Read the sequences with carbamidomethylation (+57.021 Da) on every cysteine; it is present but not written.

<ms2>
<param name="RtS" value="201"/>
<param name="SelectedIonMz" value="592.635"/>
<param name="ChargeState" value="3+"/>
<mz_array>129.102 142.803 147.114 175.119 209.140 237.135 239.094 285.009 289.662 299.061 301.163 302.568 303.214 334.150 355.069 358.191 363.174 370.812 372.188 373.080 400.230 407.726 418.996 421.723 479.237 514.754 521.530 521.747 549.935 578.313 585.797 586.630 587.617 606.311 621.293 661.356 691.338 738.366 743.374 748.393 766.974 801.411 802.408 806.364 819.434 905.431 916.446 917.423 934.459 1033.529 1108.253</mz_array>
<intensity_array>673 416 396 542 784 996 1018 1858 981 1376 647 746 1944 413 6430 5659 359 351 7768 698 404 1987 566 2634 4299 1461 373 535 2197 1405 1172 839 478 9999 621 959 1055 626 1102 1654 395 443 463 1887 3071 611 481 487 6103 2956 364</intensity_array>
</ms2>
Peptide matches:
1. GSRPAHHVDASGSVDRK	0.99
Calculated monoisotopic mass: 1774.8823 Da; Share of listed intensity explained: 63%; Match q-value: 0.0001; From protein: 40S ribosomal protein S19 (ASPBRDRAFT_129408, A0A1L9UFX8); Protein positions: 86-102; Precursor neutral mass: 1774.883 Da; Order not shown by the fragments: G1-R3, P4-H6, G12-D15
Marked peaks:
129.102  y1-H2O
147.114  y1
209.140  HV-CO internal
237.135  HV internal
301.163  b3
303.214  y2
372.188  b7 2+
400.230  y3-H2O
421.723  b8 2+
479.237  b9 2+
514.754  b10 2+
578.313  a6
585.797  y11 2+
586.630  parent-H2O 3+
606.311  b6
621.293  b13-H2O 2+
661.356  y6
738.366  y14 2+
743.374  b7
748.393  y7
802.408  y8-NH3
819.434  y8
916.446  y9-H2O
917.423  y9-NH3
934.459  y9
1033.529  y10

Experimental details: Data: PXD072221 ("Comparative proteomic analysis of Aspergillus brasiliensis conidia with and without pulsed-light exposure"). The sample was taken from Aspergillus brasiliensis CBS 101740. The sample: strain: CBS 101740; material: conidia; treatment: pulsed light; dose: 1.24 J/cm2. Peptides were produced with trypsin as the protease. The mass spectrometer was Q Exactive HF.